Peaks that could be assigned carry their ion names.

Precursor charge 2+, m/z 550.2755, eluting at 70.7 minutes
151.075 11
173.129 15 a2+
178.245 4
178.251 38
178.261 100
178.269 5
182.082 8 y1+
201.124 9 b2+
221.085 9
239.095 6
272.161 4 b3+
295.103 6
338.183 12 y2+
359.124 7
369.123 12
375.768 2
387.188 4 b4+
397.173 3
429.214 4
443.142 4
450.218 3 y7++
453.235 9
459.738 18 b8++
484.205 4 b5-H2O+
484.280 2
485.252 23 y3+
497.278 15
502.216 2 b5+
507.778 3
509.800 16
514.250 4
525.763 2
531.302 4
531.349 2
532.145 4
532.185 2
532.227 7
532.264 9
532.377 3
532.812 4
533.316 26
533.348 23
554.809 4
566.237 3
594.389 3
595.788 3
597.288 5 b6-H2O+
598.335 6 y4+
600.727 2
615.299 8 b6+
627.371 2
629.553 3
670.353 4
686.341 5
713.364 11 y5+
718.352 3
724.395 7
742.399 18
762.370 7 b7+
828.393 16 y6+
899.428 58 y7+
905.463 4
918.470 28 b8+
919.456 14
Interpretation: SLADDLFRY
Estimated probability: 0.99
Modified residues: none | Molecular formula: C50H74N12O16 | Calculated monoisotopic mass: 1098.5346 Da | Mass error: +1.7 ppm | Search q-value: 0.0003 | Protein: Nibrin (NBN, O60934) | Protein positions: 738-746 | Protein's organism: Homo sapiens | Neutral mass: 1098.536 Da | Order not shown by the fragments: S1-L2

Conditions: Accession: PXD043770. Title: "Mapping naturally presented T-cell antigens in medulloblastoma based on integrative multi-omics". The sample originates from Homo sapiens. No digest: the peptides were measured without adding a protease. Instrument used: Orbitrap Fusion Lumos. Fragmentation used: CID.